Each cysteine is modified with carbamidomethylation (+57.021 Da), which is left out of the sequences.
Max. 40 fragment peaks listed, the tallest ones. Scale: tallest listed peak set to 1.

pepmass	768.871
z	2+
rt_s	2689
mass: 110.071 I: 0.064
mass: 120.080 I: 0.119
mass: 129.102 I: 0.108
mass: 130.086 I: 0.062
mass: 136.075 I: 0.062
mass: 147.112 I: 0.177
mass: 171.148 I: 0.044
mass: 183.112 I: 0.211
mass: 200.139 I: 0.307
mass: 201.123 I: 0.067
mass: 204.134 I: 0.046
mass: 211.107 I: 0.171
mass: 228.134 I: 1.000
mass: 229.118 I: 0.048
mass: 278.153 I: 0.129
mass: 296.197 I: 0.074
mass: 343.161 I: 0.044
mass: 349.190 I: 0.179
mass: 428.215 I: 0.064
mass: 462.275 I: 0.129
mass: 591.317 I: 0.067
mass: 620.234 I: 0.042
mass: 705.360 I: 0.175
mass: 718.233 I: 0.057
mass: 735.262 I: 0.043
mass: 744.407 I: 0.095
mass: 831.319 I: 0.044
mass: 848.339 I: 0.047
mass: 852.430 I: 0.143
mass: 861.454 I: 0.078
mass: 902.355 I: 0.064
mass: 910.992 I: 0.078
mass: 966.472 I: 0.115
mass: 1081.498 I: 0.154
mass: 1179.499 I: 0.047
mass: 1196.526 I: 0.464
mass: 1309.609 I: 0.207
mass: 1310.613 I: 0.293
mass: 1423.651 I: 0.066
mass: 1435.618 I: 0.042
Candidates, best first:
* INIDDNFNELAMK, confident
PTMs: none
Elemental formula: C66H105N17O23S
Calculated monoisotopic mass: 1535.7290 Da
Share of listed intensity explained: 80%
Backbone bonds with an ion: 12 of 12
Measured neutral mass: 1535.727 Da
Residues the ladder does not order: none
Assigned peaks:
ion	m/z
immonium F	120.080
y1-H2O	129.102
y1-NH3	130.086
y1	147.112
a2	200.139
internal ID-CO	201.123
b2-NH3	211.107
b2	228.134
internal ID	229.118
y2	278.153
internal NID	343.161
y3	349.190
internal NELA	428.215
y4	462.275
y5	591.317
y6	705.360
y7	852.430
y8	966.472
y9	1081.498
y10-NH3	1179.499
y10	1196.526
y11	1309.609
y11+i	1310.613
y12	1423.651

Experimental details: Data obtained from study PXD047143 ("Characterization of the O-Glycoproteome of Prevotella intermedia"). Sample source (organism): Prevotella intermedia ATCC 25611 = DSM 20706. The sample: strain: ATCC 25611. Proteolysis was carried out with trypsin. The spectra were recorded on Orbitrap Fusion Lumos.